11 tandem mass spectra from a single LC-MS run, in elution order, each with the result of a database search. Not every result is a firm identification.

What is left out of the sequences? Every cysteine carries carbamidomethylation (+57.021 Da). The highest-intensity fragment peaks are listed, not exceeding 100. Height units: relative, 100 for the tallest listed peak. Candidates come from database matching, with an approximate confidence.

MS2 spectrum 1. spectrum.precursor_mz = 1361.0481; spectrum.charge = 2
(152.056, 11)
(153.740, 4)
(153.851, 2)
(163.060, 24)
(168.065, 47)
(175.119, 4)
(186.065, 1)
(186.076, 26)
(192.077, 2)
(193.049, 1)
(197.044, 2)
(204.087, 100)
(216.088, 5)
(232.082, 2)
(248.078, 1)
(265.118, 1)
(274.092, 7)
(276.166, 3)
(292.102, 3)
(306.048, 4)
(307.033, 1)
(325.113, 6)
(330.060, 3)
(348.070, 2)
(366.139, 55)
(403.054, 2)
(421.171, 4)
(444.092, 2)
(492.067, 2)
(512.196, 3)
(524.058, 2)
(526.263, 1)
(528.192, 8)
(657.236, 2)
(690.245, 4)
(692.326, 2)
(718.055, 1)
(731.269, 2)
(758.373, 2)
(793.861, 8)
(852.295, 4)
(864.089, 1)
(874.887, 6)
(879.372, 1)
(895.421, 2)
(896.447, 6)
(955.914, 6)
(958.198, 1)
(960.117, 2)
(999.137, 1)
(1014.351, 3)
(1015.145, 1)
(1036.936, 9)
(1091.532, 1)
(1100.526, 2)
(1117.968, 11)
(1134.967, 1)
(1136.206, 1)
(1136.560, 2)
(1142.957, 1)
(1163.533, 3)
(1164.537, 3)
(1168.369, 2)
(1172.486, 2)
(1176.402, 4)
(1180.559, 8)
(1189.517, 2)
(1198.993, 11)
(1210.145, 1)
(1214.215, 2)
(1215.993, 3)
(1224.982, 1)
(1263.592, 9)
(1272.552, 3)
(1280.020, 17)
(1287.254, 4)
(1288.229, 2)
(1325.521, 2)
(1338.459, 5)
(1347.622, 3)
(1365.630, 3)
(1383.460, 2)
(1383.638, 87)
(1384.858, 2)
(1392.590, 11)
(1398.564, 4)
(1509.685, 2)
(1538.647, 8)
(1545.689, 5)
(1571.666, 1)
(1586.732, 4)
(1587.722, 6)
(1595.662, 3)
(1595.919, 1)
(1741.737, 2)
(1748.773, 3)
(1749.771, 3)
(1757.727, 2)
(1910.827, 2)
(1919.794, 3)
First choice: YEQLQNETR with an N-glycan of about 1541 Da, composition not settled
Estimated probability: 0.90
Alternatives: n/a
Matched peaks:
168.065  HexNAc-2H2O
175.119  y1
186.076  HexNAc-H2O
204.087  HexNAc
265.118  a2
276.166  y2
366.139  HexHexNAc
421.171  b3
528.192  Hex2HexNAc
692.326  Y1++
793.861  Y2++
874.887  Y3++
955.914  Y4++
1036.936  Y5++
1180.559  Y0
1383.638  Y1
1586.732  Y2
1587.722  Y2 isotope
1748.773  Y3
1749.771  Y3 isotope
1910.827  Y4

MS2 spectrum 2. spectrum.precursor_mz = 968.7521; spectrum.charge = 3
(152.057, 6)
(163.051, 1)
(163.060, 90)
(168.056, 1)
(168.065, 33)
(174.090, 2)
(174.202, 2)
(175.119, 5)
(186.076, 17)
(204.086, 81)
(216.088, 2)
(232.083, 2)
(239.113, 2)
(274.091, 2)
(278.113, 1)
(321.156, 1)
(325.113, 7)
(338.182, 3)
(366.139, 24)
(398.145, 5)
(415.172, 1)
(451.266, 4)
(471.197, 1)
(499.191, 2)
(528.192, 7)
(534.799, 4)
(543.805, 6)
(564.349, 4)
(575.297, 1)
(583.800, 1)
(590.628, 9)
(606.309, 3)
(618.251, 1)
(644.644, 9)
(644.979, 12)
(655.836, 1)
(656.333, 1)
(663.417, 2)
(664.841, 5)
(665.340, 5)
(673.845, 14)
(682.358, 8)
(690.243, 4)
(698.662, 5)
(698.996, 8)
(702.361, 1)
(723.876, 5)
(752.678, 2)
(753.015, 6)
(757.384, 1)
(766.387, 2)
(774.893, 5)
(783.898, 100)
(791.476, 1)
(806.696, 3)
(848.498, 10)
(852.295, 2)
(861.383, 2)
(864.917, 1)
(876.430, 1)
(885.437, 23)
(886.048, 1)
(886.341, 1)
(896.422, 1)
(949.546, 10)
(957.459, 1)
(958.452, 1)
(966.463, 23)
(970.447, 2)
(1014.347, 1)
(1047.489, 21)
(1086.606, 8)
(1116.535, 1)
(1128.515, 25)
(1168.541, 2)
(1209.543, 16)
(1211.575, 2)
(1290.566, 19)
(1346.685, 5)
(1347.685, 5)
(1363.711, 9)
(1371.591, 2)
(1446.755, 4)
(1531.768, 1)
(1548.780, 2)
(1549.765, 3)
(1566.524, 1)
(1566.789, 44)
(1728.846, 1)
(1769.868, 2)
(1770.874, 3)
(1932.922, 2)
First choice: YN(HexNAc2Hex7)HTGQVIIYR
Estimated probability: 0.90
Alternatives: n/a
Matched peaks:
168.065  HexNAc-2H2O
175.119  y1
186.076  HexNAc-H2O
204.086  HexNAc
239.113  int. HT
278.113  b2
321.156  y2-NH3
338.182  y2
366.139  HexHexNAc
398.145  b3-NH3
415.172  b3
451.266  y3
499.191  b4-NH3
528.192  Hex2HexNAc
534.799  y9-H2O++
543.805  y9++
564.349  y4
590.628  Y2+++
644.644  Y3+++
644.979  Y3+++ isotope
663.417  y5
682.358  Y0++
698.662  Y4+++
698.996  Y4+++ isotope
752.678  Y5+++
753.015  Y5+++ isotope
783.898  Y1++
791.476  y6
848.498  y7
885.437  Y2++
896.422  b8-NH3
949.546  y8
966.463  Y3++
1047.489  Y4++
1086.606  y9
1128.515  Y5++
1363.711  Y0
1566.789  Y1
1769.868  Y2
1770.874  Y2 isotope

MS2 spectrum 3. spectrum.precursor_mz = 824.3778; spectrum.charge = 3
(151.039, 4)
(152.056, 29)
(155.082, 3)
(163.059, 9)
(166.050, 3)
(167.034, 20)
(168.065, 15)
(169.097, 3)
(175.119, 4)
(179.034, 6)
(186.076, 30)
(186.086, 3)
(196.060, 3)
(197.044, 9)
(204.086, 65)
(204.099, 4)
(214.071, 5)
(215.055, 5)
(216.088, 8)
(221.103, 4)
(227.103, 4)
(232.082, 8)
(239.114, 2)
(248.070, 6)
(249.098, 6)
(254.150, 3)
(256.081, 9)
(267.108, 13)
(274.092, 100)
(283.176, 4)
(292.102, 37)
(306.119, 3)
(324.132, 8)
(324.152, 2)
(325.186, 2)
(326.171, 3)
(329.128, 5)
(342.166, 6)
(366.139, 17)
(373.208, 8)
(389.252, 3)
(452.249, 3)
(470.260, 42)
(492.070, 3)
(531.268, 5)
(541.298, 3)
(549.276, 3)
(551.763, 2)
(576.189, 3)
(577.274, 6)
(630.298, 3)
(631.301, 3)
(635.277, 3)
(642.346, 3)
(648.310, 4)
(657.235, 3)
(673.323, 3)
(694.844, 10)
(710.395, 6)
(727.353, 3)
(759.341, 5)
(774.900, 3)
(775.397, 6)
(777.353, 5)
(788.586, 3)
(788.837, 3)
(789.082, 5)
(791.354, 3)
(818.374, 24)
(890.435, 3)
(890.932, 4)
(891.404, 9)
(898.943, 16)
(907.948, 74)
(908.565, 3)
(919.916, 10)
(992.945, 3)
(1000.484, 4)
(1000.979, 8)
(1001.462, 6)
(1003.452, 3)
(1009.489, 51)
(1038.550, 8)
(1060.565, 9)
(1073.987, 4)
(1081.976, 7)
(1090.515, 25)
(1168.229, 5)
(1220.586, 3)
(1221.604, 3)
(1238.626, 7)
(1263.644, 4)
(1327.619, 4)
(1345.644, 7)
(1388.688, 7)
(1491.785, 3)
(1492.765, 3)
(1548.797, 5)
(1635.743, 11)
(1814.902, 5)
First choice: EHGPGVAEPEVAT(O-HexNAc1Hex1NeuAc1)APPEK
Estimated probability: 0.90
Alternatives: n/a
Matched peaks:
155.082  int. GP
168.065  HexNAc-2H2O
169.097  int. AP
186.076  HexNAc-H2O
204.086  HexNAc
227.103  int. EP
239.114  a2
249.098  b2-H2O
254.150  int. PGV
267.108  b2
274.092  NeuAc-H2O
292.102  NeuAc
306.119  b3-H2O
324.132  b3
325.186  int. PGVA
326.171  int. PEV
366.139  HexHexNAc
373.208  y3
452.249  y4-H2O
470.260  y4
541.298  y5
549.276  a6
551.763  b11++
577.274  b6
630.298  b7-H2O
642.346  y6
648.310  b7
657.235  HexHexNAcNeuAc
673.323  b14++
759.341  b8-H2O
774.900  y16++
777.353  b8
907.948  Y0++
1003.452  b10
1009.489  Y1++
1038.550  y10
1221.604  y12-NH3
1238.626  y12
1327.619  b14-H2O
1345.644  b14
1491.785  y15
1548.797  y16
1814.902  Y0

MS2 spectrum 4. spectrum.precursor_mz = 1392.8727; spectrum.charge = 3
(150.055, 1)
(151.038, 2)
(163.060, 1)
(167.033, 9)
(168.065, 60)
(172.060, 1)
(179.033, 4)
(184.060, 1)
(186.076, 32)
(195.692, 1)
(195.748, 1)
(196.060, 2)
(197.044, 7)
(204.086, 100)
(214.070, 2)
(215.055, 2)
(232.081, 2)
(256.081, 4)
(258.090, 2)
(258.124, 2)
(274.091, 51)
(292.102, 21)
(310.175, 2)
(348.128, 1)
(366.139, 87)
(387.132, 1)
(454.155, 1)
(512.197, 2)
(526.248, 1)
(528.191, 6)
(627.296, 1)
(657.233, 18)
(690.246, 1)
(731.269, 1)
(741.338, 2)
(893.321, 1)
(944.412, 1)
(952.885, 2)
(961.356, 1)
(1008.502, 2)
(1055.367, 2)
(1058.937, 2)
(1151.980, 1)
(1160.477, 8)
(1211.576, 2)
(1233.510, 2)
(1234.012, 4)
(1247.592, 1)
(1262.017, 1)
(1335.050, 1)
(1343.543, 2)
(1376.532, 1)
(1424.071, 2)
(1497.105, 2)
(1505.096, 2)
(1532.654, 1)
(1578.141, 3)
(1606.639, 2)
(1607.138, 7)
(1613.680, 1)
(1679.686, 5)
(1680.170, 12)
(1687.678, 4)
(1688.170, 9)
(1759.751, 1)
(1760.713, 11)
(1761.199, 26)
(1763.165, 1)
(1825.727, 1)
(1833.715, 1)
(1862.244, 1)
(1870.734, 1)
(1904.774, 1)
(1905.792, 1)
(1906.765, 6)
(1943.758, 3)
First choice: AWGTPCEM(ox)CPAVN(HexNAc4Hex5Fuc1NeuAc1)TSEYK
Estimated probability: 0.90
Alternatives: n/a
Matched peaks:
168.065  HexNAc-2H2O
186.076  HexNAc-H2O
204.086  HexNAc
258.090  int. PC
258.124  b2
274.091  NeuAc-H2O
292.102  NeuAc
310.175  y2
366.139  HexHexNAc
387.132  int. PCE
512.197  HexHexNAcFuc
526.248  y4
528.191  Hex2HexNAc
627.296  y5
657.233  HexHexNAcNeuAc
741.338  y6
1008.502  y9
1058.937  Y0++
1160.477  Y1++
1233.510  Y1+Fuc++
1234.012  Y1+Fuc++ isotope
1262.017  Y2++
1335.050  Y2+Fuc++
1376.532  b12
1424.071  Y4++
1505.096  Y5++
1906.765  b17-CH4SO

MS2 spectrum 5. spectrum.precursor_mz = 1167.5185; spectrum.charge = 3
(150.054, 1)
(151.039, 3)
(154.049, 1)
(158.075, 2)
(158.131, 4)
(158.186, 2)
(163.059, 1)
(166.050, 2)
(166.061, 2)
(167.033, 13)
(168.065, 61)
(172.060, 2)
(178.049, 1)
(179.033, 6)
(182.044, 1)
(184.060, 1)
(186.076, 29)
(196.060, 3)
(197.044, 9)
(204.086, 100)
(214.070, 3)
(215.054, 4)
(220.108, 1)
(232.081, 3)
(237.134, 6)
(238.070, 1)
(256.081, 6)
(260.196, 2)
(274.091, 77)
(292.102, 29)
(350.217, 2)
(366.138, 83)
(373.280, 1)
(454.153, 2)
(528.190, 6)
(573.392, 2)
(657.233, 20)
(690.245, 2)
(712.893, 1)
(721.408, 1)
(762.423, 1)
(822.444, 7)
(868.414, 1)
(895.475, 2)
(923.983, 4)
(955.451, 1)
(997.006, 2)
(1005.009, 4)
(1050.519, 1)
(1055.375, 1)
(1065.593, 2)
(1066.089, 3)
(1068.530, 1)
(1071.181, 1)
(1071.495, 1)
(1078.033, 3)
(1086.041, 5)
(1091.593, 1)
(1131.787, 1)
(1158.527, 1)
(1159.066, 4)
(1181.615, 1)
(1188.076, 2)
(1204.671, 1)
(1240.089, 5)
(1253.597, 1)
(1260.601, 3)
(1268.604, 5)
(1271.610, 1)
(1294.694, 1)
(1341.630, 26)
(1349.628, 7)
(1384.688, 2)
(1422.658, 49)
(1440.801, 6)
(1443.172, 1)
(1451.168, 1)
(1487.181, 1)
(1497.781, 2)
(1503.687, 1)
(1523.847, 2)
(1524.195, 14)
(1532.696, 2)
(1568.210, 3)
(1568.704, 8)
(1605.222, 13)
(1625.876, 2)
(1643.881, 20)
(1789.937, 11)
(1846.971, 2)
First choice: VHIN(HexNAc4Hex5Fuc1NeuAc1)TTSDSILLK
Estimated probability: 0.90
Alternatives: n/a
Matched peaks:
168.065  HexNAc-2H2O
186.076  HexNAc-H2O
204.086  HexNAc
237.134  b2
260.196  y2
274.091  NeuAc-H2O
292.102  NeuAc
350.217  b3
366.138  HexHexNAc
373.280  y3
528.190  Hex2HexNAc
573.392  y5
657.233  HexHexNAcNeuAc
822.444  Y1++
868.414  b8
895.475  Y1+Fuc++
923.983  Y2++
955.451  b9
997.006  Y2+Fuc++
1005.009  Y3++
1050.519  b10-H2O
1068.530  b10
1086.041  Y4++
1091.593  y10
1181.615  b11
1204.671  y11
1294.694  b12
1440.801  Y0
1643.881  Y1
1789.937  Y1+Fuc
1846.971  Y2

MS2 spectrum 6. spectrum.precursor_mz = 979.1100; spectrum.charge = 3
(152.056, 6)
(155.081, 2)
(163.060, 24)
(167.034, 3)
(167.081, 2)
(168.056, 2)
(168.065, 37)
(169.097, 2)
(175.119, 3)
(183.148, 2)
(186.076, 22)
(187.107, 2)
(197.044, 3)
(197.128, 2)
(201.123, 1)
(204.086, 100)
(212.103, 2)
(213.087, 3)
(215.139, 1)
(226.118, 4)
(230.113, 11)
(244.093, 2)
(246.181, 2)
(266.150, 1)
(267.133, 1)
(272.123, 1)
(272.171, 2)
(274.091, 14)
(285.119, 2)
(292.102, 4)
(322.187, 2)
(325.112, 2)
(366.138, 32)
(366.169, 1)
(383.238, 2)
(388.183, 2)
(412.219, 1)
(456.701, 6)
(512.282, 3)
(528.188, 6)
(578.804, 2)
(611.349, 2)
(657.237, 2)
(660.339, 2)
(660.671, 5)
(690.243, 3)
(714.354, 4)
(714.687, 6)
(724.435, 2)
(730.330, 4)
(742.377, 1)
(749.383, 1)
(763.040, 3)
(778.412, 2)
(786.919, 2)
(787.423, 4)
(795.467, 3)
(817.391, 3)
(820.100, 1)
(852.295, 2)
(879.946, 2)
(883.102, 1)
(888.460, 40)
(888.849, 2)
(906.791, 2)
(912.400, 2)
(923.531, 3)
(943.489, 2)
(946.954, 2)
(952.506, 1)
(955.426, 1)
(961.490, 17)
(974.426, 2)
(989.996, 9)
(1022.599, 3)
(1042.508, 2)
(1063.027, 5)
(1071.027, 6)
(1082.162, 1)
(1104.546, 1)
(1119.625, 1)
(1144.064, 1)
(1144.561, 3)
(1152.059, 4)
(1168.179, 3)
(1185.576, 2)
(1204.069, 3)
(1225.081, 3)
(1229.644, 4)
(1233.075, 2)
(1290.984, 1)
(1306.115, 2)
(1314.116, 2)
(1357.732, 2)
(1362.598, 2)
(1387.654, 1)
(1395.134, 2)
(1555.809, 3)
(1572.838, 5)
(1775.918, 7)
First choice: TNSTFVQALVEHVK carrying about 1362 Da of N-glycan of unsettled composition
Estimated probability: 0.90
Alternatives: n/a
Matched peaks:
168.065  HexNAc-2H2O
186.076  HexNAc-H2O
204.086  HexNAc
246.181  y2
285.119  b3-H2O
366.138  HexHexNAc
383.238  y3
512.282  y4
528.188  Hex2HexNAc
611.349  y5
660.339  Y2+++
660.671  Y2+++ isotope
714.354  Y3+++
714.687  Y3+++ isotope
724.435  y6
786.919  Y0++
787.423  Y0++ isotope
795.467  y7
888.460  Y1++
923.531  y8
961.490  Y1+Fuc++
989.996  Y2++
1022.599  y9
1063.027  Y2+Fuc++
1071.027  Y3++
1152.059  Y4++
1233.075  Y5++
1357.732  y12
1572.838  Y0
1775.918  Y1

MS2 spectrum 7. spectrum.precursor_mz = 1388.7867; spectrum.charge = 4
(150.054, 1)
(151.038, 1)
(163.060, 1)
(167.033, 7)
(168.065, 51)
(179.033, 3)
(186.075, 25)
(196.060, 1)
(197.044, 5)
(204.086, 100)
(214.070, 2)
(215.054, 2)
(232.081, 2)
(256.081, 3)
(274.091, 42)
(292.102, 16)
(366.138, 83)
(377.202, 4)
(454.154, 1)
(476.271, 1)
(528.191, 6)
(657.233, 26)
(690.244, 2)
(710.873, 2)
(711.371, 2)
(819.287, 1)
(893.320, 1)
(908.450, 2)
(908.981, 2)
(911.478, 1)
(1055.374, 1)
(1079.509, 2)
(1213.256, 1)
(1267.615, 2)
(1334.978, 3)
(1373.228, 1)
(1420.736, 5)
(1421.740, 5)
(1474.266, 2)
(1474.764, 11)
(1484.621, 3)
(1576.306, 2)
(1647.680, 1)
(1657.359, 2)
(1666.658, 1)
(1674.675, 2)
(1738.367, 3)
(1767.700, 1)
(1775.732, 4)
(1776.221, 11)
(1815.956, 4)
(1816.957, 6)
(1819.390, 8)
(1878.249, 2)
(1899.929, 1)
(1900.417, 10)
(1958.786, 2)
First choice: no peptide assigned

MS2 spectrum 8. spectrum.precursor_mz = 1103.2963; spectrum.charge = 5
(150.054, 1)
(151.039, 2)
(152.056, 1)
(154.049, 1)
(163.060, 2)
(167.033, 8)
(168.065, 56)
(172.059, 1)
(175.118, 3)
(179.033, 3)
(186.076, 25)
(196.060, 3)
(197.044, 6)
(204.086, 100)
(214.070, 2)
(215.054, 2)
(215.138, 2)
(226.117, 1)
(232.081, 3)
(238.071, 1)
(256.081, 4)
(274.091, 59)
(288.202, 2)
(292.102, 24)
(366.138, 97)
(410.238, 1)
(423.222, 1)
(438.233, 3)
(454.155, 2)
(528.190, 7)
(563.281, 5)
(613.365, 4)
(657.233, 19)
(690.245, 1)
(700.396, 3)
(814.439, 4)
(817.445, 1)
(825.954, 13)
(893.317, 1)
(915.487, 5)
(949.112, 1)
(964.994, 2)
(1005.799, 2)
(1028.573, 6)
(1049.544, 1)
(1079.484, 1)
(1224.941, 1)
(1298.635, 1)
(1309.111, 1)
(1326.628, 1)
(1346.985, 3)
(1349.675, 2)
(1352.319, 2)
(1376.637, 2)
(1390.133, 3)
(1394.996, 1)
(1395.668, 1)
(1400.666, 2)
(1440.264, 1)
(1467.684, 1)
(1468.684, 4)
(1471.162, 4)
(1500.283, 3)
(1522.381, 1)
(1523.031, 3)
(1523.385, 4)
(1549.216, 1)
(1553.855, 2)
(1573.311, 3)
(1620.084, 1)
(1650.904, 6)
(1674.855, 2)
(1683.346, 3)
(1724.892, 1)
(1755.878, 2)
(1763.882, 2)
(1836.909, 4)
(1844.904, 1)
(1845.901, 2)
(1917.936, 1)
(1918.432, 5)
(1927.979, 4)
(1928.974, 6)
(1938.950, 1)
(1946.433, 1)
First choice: RSN(HexNAc5Hex6Fuc1NeuAc2)YTPITNVPPEVTVLTNSPVELR
Estimated probability: 0.90
Alternatives: n/a
Matched peaks:
168.065  HexNAc-2H2O
175.118  y1
186.076  HexNAc-H2O
204.086  HexNAc
215.138  int. IT
274.091  NeuAc-H2O
288.202  y2
292.102  NeuAc
366.138  HexHexNAc
423.222  int. VPPE
528.190  Hex2HexNAc
613.365  y5
657.233  HexHexNAcNeuAc
700.396  y6
814.439  y7
817.445  y15-NH3++
825.954  y15++
915.487  y8
1028.573  y9
1500.283  Y1++
1553.855  y14
1573.311  Y1+Fuc++
1650.904  y15
1674.855  Y2+Fuc++
1763.882  Y4++
1844.904  Y5++

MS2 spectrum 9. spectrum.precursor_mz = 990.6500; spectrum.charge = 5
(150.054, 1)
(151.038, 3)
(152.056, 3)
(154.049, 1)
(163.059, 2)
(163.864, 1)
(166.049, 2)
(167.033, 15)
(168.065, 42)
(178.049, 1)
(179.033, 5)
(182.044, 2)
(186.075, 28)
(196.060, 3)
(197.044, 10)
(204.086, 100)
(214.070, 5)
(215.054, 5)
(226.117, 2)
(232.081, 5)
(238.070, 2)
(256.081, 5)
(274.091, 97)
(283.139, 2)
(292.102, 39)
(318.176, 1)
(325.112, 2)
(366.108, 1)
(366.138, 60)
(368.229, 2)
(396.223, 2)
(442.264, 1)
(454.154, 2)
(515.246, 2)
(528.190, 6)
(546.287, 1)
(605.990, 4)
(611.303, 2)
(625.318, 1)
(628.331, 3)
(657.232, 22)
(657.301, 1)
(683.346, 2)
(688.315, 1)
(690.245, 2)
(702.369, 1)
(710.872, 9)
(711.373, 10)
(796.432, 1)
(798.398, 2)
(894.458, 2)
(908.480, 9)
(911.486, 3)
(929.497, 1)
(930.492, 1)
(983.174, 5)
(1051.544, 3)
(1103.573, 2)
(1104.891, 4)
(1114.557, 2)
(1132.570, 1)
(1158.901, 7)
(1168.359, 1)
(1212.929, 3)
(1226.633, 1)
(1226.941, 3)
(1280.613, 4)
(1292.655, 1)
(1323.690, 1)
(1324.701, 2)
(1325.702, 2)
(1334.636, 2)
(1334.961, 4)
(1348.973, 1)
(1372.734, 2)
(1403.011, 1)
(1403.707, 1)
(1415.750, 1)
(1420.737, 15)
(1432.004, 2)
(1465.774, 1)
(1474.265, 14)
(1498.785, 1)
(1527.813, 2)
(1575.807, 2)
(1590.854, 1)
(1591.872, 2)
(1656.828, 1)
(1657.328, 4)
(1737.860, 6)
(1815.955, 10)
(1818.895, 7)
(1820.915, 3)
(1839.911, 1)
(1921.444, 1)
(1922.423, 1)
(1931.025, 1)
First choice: IADTN(HexNAc4Hex5NeuAc2)ITSIPQGLPPSLTELHLDGNK
Estimated probability: 0.90
Alternatives: n/a
Matched peaks:
168.065  HexNAc-2H2O
186.075  HexNAc-H2O
204.086  HexNAc
226.117  int. PQ
274.091  NeuAc-H2O
283.139  int. PQG
292.102  NeuAc
318.176  y3
366.138  HexHexNAc
396.223  int. IPQG
515.246  b5
528.190  Hex2HexNAc
546.287  y5
605.990  y17+++
611.303  b6-NH3
625.318  int. PPSLTE
628.331  b6
657.232  HexHexNAcNeuAc
683.346  y6
702.369  y13-NH3++
710.872  y13++
711.373  b7-H2O
796.432  y7
798.398  b8-H2O
908.480  y17++
911.486  b9-H2O
929.497  b9
930.492  b9 isotope
983.174  Y1+++
1104.891  Y3+++
1158.901  Y4+++
1212.929  Y5+++
1226.633  y11
1323.690  y12
1324.701  b13
1325.702  b13 isotope
1372.734  Y0++
1403.707  y13-NH3
1420.737  y13
1474.265  Y1++
1575.807  Y2++
1590.854  y15
1656.828  Y3++
1657.328  Y3++ isotope
1737.860  Y4++
1815.955  y17
1818.895  Y5++
1931.025  b19-H2O

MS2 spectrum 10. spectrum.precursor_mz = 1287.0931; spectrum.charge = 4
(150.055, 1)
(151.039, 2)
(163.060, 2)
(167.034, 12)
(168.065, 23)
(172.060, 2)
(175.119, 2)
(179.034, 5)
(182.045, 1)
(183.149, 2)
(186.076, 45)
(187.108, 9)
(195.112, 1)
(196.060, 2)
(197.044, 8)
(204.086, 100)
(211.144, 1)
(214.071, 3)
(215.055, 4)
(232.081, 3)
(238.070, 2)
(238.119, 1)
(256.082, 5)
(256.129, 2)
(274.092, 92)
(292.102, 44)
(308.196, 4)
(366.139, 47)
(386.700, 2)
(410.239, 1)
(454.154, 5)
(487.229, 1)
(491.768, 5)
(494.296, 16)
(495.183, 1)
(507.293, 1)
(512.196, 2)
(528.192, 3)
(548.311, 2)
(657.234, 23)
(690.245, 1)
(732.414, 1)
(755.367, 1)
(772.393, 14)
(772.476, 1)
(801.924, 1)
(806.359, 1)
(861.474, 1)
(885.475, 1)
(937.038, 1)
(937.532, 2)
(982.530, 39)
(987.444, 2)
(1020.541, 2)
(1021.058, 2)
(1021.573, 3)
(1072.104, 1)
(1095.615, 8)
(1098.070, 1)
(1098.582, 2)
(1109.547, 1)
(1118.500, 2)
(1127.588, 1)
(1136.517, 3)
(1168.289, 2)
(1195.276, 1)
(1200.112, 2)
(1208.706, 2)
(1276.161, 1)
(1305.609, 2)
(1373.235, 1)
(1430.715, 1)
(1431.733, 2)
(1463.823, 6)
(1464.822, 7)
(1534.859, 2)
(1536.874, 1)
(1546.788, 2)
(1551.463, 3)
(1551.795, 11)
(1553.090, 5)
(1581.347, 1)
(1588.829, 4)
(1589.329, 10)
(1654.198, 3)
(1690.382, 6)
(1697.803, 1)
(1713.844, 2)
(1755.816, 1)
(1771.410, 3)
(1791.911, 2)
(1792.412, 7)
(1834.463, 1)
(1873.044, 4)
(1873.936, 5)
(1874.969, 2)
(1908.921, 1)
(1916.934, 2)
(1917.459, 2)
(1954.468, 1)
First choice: no confident match

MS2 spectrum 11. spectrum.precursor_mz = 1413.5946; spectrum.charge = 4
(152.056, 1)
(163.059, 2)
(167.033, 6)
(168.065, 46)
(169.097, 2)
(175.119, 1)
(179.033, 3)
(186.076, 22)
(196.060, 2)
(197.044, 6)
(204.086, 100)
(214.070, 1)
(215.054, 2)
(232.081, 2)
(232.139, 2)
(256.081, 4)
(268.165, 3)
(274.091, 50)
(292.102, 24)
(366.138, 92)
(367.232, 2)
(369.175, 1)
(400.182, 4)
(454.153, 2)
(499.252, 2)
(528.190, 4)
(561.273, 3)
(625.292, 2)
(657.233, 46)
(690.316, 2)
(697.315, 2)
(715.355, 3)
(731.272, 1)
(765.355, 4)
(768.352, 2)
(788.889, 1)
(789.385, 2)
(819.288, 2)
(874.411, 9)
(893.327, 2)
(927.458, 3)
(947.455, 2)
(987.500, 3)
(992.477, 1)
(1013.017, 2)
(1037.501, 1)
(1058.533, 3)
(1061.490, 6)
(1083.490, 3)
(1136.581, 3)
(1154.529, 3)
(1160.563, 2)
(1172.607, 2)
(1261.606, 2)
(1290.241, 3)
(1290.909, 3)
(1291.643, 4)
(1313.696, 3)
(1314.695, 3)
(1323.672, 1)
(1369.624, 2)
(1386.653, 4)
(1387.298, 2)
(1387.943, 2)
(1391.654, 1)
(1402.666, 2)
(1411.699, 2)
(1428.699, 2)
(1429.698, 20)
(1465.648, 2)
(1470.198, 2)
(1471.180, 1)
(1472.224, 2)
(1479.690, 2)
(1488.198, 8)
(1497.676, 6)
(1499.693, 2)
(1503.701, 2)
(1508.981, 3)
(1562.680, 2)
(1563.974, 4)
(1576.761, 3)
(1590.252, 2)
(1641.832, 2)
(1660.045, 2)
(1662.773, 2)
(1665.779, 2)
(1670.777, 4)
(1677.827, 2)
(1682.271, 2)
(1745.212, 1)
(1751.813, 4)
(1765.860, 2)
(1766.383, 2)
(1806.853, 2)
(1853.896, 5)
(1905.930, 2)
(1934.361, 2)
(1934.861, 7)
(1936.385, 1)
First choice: N(HexNAc5Hex7Fuc1NeuAc2)ISDGFDGIPDNVDAALALPAHSYSGR as its M+1 isotope
Estimated probability: 0.90
Alternatives: n/a
Matched peaks:
168.065  HexNAc-2H2O
169.097  int. PA
175.119  y1
186.076  HexNAc-H2O
204.086  HexNAc
232.139  y2
268.165  int. GIP
274.091  NeuAc-H2O
292.102  NeuAc
366.138  HexHexNAc
400.182  int. NVDA
528.190  Hex2HexNAc
657.233  HexHexNAcNeuAc
874.411  y8
927.458  y18++
987.500  y9
992.477  Y1+++
1058.533  y10
1313.696  y13
1314.695  y13 isotope
1386.653  Y0++
1411.699  y14-NH3
1428.699  y14
1429.698  y14 isotope
1488.198  Y1++
1641.832  y16
1662.773  Y2+Fuc++
1670.777  Y3++
1751.813  Y4++
1853.896  y18

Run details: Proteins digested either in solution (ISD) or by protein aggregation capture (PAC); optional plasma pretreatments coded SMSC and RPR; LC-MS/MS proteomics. Digestion was done with trypsin. Fragmentation was done with HCD.